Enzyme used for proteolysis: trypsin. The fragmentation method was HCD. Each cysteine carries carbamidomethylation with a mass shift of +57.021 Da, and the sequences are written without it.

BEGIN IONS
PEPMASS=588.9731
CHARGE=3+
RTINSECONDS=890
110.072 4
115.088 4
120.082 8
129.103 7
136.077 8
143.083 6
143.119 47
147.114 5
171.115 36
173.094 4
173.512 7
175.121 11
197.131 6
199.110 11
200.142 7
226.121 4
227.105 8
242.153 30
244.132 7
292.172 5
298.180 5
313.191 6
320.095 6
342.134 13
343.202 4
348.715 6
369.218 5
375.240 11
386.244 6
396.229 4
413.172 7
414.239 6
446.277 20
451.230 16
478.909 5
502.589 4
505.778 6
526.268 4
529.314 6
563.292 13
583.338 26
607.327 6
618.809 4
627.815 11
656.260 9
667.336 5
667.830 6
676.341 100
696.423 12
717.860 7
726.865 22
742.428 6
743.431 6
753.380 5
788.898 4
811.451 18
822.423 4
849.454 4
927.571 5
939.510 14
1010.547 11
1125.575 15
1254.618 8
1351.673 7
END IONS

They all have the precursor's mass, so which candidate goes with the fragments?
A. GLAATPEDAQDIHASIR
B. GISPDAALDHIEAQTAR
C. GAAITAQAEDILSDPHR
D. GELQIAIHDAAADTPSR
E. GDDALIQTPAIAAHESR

A

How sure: 99%
Labelled peaks: {"H immonium": 110.072, "internal AA-CO": 115.088, "internal AA": 143.083, "a2": 143.119, "b2": 171.115, "internal AT": 173.094, "y1": 175.121, "internal TP": 199.110, "internal AAT-H2O": 226.121, "internal PE": 227.105, "b3": 242.153, "internal AAT": 244.132, "y5 2+": 292.172, "b4": 313.191, "internal PED": 342.134, "y6 2+": 348.715, "y3": 375.240, "a5": 386.244, "b5-H2O": 396.229, "internal PEDA": 413.172, "b5": 414.239, "y4": 446.277, "y9 2+": 505.778, "y10 2+": 563.292, "y5": 583.338, "y11-H2O 2+": 618.809, "y11 2+": 627.815, "internal PEDAQD": 656.260, "y12-H2O 2+": 667.336, "y12-NH3 2+": 667.830, "y12 2+": 676.341, "y6": 696.423, "y13-H2O 2+": 717.860, "y13 2+": 726.865, "y14-H2O 2+": 753.380, "y15-H2O 2+": 788.898, "y7": 811.451, "y8": 939.510, "y9": 1010.547, "y10": 1125.575, "y11": 1254.618, "y12": 1351.673}